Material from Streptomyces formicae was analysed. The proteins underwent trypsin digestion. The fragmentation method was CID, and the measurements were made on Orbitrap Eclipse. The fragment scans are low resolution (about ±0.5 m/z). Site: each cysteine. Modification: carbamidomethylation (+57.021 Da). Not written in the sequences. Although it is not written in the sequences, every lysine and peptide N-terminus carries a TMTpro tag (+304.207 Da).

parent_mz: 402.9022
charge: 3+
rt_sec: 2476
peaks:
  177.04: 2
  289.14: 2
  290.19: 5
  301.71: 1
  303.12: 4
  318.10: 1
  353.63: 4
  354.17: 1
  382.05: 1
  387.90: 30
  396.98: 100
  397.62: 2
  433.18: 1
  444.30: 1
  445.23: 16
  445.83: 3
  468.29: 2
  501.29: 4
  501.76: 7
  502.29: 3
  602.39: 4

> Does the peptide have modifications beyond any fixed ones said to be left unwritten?
Negative.

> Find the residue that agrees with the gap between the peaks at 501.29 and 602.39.
The distance between the peaks is 101.10, which fits the residue mass of threonine (T), 101.05.

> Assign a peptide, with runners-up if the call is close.
YHTGGVIR (near certain, 98%)

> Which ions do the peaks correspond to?
396.98 (precursor-H2O+++); 303.12 (b2++); 353.63 (b3++); 501.29 (y5+); 602.39 (y6+); 468.29 (b1+); 444.30 (y4+)

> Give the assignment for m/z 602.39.
m/z 602.39 is labelled y6+, which refers to the last 6 residues (TGGVIR), charge 1+.

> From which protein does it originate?
Secreted protein (KY5_7760c, A0A291QMJ3), residues 173 to 180.